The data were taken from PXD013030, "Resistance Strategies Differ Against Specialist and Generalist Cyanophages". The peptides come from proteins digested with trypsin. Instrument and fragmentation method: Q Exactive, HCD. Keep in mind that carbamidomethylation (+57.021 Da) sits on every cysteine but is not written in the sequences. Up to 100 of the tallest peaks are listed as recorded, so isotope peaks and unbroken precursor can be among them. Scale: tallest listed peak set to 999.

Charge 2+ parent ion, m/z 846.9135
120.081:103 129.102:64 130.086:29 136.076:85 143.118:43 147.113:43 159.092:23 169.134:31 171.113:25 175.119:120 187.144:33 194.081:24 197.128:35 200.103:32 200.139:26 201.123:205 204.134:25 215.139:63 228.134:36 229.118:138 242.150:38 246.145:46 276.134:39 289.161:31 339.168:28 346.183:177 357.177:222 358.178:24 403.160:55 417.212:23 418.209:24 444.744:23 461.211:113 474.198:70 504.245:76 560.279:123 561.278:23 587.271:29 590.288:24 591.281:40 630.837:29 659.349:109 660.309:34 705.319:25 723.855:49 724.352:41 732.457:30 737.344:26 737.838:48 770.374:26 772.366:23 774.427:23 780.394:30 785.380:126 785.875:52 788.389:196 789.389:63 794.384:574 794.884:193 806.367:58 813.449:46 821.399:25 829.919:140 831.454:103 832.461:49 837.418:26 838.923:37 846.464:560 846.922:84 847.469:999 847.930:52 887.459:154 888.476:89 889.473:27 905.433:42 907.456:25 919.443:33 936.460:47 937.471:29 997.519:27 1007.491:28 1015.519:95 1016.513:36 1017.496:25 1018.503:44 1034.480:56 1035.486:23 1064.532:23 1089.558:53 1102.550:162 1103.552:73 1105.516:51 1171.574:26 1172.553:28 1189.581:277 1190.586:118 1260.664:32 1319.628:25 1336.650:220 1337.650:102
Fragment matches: 1189.581: y11 | 357.177: b3 | 1336.650: y12 | 201.123: a2 | 788.389: y7 | 346.183: y3 | 1102.550: y10 | 887.459: y8 | 229.118: b2 | 560.279: y5 | 175.119: y1 | 1190.586: y11 isotope | 461.211: y4 | 659.349: y6 | 120.081: immonium F | 1337.650: y12 isotope | 1015.519: y9 | 504.245: b4 | 1103.552: y10 isotope | 789.389: y7 isotope | 806.367: b7 | 1034.480: b9 | 723.855: y13-18^2 | 905.433: b8 | 724.352: y13-18^2 isotope | 591.281: b5 | 276.134: int QF | 242.150: int LQ | 228.134: int QV | 1016.513: y9 isotope | 289.161: y2 | 780.394: y14-18^2 | 339.168: b3-18 | 1172.553: y11-17 | 200.139: int QV-28 | 1171.574: y11-18 | 770.374: y7-18 | 1319.628: y12-17 | 358.178: b3 isotope | 561.278: y5 isotope | 1035.486: b9 isotope
Peptide call: DLQFSSQVEVVDGNR
ID confidence: near certain
Mods: none
Theoretical neutral mass: 1691.8115 Da
Error: +0.6 ppm
Bond coverage: 13 of 14
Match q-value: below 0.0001
Measured neutral mass: 1691.812 Da